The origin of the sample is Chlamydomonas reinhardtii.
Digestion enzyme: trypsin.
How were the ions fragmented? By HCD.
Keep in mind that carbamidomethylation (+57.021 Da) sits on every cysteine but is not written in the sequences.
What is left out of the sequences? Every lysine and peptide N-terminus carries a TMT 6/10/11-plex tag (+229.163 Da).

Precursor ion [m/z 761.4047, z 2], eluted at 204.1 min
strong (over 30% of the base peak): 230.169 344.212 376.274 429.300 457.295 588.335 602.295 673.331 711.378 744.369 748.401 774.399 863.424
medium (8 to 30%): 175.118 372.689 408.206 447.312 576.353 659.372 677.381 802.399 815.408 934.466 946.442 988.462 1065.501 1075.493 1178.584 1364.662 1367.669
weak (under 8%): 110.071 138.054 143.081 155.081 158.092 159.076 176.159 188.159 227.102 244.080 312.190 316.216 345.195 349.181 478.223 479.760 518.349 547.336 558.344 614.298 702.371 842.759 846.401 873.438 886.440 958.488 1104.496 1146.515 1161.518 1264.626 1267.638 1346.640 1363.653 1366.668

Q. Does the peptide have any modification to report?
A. Modifications to report: none.

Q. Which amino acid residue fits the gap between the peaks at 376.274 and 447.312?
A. The observed gap, 71.038, agrees with the residue mass of alanine (A), 71.037.

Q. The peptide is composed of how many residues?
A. Residue count: 10.

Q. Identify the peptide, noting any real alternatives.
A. EAQDAAMEAK
Confidence: 0.98

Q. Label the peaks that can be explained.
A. 230.169 [tag ion]; 376.274 [y1]; 744.369 [b5]; 429.300 [y2-H2O]; 673.331 [b4]; 447.312 [y2]; 815.408 [b6]; 576.353 [y3]; 946.442 [b7]; 1075.493 [b8]; 1146.515 [b9]; 558.344 [y3-H2O]

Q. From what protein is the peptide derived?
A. Ubiquitin carboxyl-terminal hydrolase (CHLRE_17g726050v5, A0A2K3CQM1), residues 355 to 364.

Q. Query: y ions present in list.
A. y1, y2 and y3.

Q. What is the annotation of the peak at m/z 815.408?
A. The signal at m/z 815.408 corresponds to b6, namely the first 6 residues (EAQDAA), charge 1+.

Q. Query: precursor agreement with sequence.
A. Error in ppm: +2.5 (calculated m/z 761.4028).